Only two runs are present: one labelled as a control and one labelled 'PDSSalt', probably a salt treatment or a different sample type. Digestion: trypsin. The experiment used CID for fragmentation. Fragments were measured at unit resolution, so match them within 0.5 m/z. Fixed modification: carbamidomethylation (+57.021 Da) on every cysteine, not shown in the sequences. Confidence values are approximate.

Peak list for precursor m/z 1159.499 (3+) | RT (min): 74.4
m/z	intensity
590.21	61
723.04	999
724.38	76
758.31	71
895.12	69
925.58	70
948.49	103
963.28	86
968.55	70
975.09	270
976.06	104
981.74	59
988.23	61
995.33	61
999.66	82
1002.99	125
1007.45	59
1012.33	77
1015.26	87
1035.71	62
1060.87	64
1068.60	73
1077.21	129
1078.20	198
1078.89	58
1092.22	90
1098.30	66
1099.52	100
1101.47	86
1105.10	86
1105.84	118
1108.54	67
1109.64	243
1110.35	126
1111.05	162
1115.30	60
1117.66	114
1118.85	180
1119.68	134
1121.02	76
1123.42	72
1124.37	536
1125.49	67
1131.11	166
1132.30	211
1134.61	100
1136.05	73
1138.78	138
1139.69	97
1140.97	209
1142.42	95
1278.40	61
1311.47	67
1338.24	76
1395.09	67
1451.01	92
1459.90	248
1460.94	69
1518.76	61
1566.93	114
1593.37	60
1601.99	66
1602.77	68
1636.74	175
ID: SWADVEDDDDDDYFATTAPPAPIWGNDHAAAK (90%)
Bond coverage: 7 of 31
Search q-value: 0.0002
Observed mass: 3475.475 Da
Order not fixed by the main ion series: S1-W2, D4-V5, D7-Y13, A15-A18, P19-K32
Peaks accounted for: 723.04 y14^2 | 895.12 y18^2 | 968.55 y19^2 | 1395.09 y26^2 | 1459.90 y27^2 | 1566.93 y29^2 | 1068.60 y30^3 | 1593.37 y30-H2O^2 | 1015.26 b9-H2O | 1105.10 b20-H2O^2